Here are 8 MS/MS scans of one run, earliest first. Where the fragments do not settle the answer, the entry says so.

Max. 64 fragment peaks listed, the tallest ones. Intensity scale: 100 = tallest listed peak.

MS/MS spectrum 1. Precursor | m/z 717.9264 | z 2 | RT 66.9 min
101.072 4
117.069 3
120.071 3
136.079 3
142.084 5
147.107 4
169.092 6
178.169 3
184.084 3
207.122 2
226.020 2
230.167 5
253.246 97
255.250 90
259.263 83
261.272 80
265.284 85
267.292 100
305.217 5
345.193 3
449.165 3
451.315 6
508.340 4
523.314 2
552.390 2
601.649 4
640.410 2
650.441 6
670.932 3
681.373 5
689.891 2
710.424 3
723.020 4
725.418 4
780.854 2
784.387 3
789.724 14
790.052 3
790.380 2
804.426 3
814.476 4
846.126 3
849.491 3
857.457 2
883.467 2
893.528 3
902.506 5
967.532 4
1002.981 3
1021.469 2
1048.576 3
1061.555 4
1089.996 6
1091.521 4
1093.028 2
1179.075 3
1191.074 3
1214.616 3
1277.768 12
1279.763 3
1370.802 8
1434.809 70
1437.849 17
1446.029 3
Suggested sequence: unidentified
Precursor neutral mass: 1433.838 Da

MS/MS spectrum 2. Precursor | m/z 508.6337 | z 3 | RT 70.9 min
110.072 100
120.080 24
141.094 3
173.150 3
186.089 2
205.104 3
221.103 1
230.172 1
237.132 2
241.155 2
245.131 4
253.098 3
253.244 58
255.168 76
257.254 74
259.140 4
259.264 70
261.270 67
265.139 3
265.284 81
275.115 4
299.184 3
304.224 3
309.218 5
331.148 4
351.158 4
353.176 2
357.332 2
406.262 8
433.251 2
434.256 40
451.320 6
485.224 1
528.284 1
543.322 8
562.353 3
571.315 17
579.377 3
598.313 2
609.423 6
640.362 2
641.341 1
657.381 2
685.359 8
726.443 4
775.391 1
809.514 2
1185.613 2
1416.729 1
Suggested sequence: [TMTpro]-EHNIFQK[TMTpro]
Certainty: highly likely, 85%
Could also be: another sequence or form [less likely, 15%]
Explained intensity: 30%
Backbone bonds with an ion: 6 of 6
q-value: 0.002
Precursor neutral mass: 1522.879 Da
Peak assignments:
mz,ion
110.07,H immonium
120.08,F immonium
406.26,a1
434.26,b1
451.32,y1
528.28,b6-18^2
543.32,a2
562.35,y2-17
571.32,b2
579.38,y2
685.36,b3
726.44,y3

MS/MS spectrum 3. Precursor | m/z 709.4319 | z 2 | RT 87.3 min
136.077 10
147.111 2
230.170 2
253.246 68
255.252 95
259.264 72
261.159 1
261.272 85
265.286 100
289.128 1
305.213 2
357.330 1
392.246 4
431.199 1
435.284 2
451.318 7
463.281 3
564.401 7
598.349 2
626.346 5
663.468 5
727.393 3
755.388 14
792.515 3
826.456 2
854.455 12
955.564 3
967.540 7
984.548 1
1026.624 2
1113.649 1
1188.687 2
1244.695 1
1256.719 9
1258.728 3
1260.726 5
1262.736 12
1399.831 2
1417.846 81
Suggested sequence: [TMTpro]-GYTEVLK[TMTpro]
Certainty: about even, 55%
Could also be: another sequence or form [about even, 45%]
Precursor neutral mass: 1416.849 Da
Peak assignments:
mz,ion
136.08,Y immonium
305.21,whole tag
451.32,y1
564.40,y2
598.35,a3
626.35,b3
663.47,y3
727.39,a4
755.39,b4
792.52,y4
826.46,a5
854.46,b5
967.54,b6
1417.85,precursor

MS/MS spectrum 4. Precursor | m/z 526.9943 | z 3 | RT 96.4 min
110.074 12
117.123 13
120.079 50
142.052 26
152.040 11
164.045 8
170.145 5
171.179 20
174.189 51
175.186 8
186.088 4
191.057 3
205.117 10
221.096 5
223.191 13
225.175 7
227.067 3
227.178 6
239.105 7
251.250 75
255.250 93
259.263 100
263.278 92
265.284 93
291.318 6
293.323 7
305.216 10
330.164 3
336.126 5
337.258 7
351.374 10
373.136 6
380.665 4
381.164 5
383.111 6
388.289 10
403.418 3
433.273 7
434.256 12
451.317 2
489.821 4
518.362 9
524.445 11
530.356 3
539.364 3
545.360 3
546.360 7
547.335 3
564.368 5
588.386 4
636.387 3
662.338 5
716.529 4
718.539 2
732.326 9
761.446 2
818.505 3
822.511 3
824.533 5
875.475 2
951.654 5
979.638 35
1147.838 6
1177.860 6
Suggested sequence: unassigned
Precursor neutral mass: 1577.961 Da

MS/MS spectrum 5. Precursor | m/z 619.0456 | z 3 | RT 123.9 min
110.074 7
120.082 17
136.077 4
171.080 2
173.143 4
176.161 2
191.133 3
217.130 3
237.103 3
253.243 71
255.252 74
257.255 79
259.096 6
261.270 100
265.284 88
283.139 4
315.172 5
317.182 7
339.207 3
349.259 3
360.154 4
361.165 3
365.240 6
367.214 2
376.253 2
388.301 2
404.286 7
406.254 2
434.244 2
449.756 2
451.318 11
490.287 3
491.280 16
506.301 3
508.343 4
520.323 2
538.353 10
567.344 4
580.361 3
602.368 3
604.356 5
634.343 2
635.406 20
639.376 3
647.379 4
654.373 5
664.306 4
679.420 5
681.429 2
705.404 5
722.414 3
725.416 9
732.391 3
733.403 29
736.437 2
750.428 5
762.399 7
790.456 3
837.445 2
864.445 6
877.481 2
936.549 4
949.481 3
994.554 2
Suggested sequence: [TMTpro]-VYSAPLLQVEK[TMTpro]
Certainty: more likely than not, 65%
Could also be: another sequence or form [less likely, 35%]
Precursor neutral mass: 1854.115 Da
Peak assignments:
mz,ion
136.08,Y immonium
404.29,b1
451.32,y1
567.34,b2
580.36,y2
654.37,b3
679.42,y3
725.42,b4
790.46,y4-17
Likely also present: [TMTpro]-ADIEMPFDPSK[TMTpro] [z=3] - b2 491.28, y2 538.35, b3 604.36, y3 635.41, b4 733.40, y4 750.43, b5 864.45, y6 994.55

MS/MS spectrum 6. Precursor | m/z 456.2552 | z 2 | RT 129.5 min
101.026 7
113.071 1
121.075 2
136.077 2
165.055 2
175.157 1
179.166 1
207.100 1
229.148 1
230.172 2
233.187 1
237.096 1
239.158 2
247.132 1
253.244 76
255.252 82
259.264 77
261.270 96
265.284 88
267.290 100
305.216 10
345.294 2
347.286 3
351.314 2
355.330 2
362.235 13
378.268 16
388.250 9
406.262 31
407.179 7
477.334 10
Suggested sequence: none found
Precursor neutral mass: 910.496 Da

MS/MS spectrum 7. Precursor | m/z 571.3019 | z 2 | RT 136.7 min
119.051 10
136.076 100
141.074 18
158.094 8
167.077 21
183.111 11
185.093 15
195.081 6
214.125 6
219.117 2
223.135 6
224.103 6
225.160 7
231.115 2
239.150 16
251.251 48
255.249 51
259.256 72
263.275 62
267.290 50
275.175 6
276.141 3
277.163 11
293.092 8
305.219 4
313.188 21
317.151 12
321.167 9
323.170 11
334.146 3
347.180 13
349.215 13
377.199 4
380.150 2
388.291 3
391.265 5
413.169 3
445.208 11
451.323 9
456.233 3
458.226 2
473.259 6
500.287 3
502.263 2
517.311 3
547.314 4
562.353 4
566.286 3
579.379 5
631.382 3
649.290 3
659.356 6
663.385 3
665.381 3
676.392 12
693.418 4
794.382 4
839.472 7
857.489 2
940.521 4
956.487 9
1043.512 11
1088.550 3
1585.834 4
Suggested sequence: none found
Precursor neutral mass: 1140.589 Da

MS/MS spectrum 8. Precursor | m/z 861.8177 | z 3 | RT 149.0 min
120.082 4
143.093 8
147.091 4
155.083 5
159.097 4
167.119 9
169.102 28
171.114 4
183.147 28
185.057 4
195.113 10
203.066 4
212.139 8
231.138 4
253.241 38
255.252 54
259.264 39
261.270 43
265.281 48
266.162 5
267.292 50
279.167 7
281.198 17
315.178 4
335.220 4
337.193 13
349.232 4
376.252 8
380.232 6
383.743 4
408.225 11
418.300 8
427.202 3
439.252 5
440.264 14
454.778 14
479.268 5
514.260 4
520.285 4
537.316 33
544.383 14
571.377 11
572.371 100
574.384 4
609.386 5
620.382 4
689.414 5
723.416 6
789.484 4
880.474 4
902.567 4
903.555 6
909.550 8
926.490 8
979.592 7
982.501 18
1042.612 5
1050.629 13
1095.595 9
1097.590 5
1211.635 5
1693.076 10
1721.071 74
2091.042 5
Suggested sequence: no peptide assigned
Precursor neutral mass: 2582.431 Da

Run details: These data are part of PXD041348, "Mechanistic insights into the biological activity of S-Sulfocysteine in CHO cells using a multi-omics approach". Organism(s): Cricetulus griseus. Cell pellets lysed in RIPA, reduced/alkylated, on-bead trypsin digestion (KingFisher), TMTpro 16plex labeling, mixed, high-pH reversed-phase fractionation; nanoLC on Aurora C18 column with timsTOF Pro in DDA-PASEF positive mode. Experimental condition: run type: fraction series; strain: CHO-K1 GS; material: cells; extract: tryptic peptides, high pH reversed-phase fraction; fraction: fraction 3. Digestion enzyme: trypsin. Recorded on timsTOF Pro.